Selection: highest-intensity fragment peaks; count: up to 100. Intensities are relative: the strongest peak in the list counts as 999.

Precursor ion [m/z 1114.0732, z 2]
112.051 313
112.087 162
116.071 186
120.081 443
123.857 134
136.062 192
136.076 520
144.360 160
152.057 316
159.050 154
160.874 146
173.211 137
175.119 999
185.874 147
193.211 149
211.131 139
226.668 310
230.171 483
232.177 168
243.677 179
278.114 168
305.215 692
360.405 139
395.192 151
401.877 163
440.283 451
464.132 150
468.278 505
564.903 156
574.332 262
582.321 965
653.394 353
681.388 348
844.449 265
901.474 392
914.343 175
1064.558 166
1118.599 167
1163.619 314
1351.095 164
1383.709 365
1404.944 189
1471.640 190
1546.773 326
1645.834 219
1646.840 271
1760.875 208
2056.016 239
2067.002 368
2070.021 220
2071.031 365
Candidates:
* [TMTpro]-YNVYGYTGQGVFSNVVR [99%]
Modified residues: a TMTpro tag on the N-terminus | Chemical formula: C96[13C]7H152N24[15N]2O29 | Matched intensity: 54% | Cleavages seen: 8 of 16 | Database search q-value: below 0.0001 | Source protein: Serine/threonine-protein kinase PRP4 homolog (PRP4K, Q13523) | Species: Homo sapiens | Measured neutral mass: 2226.132 Da | Residues the ladder does not order: T7-F12, S13-V16
Identified fragments:
* 175.119 = y(1) +R
* 574.332 = y(5)
* 1163.619 = y(11)
* 1383.709 = y(13) +GY
* 1546.773 = y(14) +Y
* 1645.834 = y(15) +V
* 468.278 = b(1) +[TMTpro]-Y
* 582.321 = b(2) +N
* 681.388 = b(3) +V
* 844.449 = b(4) +Y
* 901.474 = b(5) +G
* 440.283 = a(1)
* 653.394 = a(3)
* 112.087 = imm(R-NH3)
* 120.081 = imm(F)
* 136.076 = imm(Y)
* 305.215 = cleaved tag
* 1646.840 = y(15) iso1

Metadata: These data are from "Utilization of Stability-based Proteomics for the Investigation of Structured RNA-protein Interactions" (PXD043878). Derived from Homo sapiens. Sample details: strain: LNCaP; material: nuclear lysate. The peptides come from proteins digested with trypsin. Mass spectrometer: Orbitrap Exploris 480. Fragmentation method: HCD.